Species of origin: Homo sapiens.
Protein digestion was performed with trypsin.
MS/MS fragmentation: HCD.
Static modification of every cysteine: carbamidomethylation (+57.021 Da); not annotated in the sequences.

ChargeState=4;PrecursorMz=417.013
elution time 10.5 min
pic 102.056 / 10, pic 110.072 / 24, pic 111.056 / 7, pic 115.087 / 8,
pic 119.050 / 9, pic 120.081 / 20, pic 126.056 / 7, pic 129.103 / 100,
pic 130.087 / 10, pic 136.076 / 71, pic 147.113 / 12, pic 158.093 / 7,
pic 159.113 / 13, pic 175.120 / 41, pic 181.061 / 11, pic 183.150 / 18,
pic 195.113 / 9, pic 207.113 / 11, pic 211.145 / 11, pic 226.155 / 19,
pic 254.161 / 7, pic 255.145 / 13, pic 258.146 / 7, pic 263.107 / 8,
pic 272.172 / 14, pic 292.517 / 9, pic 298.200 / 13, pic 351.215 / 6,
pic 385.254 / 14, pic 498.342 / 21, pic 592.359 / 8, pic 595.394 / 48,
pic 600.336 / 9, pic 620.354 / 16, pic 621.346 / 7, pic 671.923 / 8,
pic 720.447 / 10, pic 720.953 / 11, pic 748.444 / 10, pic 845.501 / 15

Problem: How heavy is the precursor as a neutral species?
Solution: (m/z − 1.00728) × 4 = 1664.023 Da.

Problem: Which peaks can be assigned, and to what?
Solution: 175.12: y1; 272.17: y2; 385.25: y3; 498.34: y4; 595.39: y5; 298.20: y5++; 671.92: y12++; 720.45: y13++; 226.16: b2; 845.50: b8; 158.09: y1-NH3; 254.16: y2-H2O; 255.15: y2-NH3; 351.22: int PPR; 620.35: int PPRPTA; 720.95: y13++ isotope

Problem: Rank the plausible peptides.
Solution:
#1 KPPPRPTAPKPLLPR | 0.99

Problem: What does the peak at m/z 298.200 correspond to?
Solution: m/z 298.200 is identified as y5++, representing the last 5 residues (PLLPR), charge 2+.

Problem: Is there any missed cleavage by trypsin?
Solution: Missed cleavages: none.